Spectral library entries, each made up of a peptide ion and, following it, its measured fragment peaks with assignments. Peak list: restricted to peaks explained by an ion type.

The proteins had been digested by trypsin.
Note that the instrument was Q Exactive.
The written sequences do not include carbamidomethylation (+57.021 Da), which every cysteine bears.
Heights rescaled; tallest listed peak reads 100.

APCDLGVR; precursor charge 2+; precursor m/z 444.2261
	112.088=3 <Imm-R-NH3>
	133.044=6 <Imm-C(cam)>
	141.103=23 <a2>
	169.098=7 <b2>
	175.120=52 <y1>
	314.181=4 <y3-NH3>
	331.210=7 <y3>
	373.116=7 <PCD internal>
	559.320=27 <y5>
	719.349=100 <y6>
	816.401=47 <y7>
Probability: 95%

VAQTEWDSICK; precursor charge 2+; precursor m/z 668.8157
	101.070=66 <Imm-Q>
	102.056=10 <Imm-E>
	129.103=33 <y1-H2O>
	130.087=14 <y1-NH3>
	133.044=16 <Imm-C(cam)>
	143.118=53 <a2>
	147.113=20 <y1>
	159.092=55 <Imm-W>
	171.113=35 <b2>
	173.129=6 <SI-CO internal>
	200.104=19 <AQ internal>
	201.124=7 <SI internal>
	213.088=15 <TE-H2O internal>
	231.099=11 <TE internal>
	274.121=7 <IC internal>
	289.133=10 <y2-H2O>
	290.118=6 <y2-NH3>
	299.172=9 <b3>
	302.113=7 <WD internal>
	307.145=100 <y2>
	371.136=9 <WDS-H2O internal>
	382.209=5 <b4-H2O>
	389.146=7 <WDS internal>
	420.228=12 <y3>
	507.263=35 <y4>
	622.287=28 <y5>
	808.370=29 <y6>
	937.401=11 <y7>
	1038.454=28 <y8>
	1149.488=7 <y9-NH3>
Probability: 99%